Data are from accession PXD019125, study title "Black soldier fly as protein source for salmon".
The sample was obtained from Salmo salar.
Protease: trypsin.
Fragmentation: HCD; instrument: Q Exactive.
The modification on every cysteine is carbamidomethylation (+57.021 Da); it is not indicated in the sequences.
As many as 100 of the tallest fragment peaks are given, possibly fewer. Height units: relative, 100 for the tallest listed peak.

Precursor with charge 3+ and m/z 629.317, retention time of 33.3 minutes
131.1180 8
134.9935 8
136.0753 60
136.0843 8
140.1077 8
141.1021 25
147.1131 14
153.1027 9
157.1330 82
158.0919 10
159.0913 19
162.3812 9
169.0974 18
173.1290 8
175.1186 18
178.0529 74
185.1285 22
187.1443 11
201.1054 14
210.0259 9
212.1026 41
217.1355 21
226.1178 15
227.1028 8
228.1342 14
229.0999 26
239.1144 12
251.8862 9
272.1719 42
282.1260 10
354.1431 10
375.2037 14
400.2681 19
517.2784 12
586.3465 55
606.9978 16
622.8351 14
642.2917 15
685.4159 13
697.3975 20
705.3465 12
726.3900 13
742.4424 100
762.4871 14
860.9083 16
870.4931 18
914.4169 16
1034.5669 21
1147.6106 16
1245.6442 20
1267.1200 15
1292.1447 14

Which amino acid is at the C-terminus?
R, that is, arginine.

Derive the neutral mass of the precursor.
M = (m/z − 1.00728) × 3 = 1884.929 Da.

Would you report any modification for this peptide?
Modifications to report: none.

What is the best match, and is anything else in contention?
APMIDNPNYQGVWKPR
ID confidence: very high

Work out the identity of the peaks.
immonium Y at 136.08; a2 at 141.10; y1-NH3 at 158.09; immonium W at 159.09; b2 at 169.10; y1 at 175.12; internal-PM-CO at 201.11; internal-NP at 212.10; internal-PM at 229.10; y2 at 272.17; b3-H2O at 282.13; y3 at 400.27; y8(2+) at 517.28; y4 at 586.35; y10(2+) at 622.84; b6 at 642.29; y5 at 685.42; y6 at 742.44; y7 at 870.49; y9 at 1147.61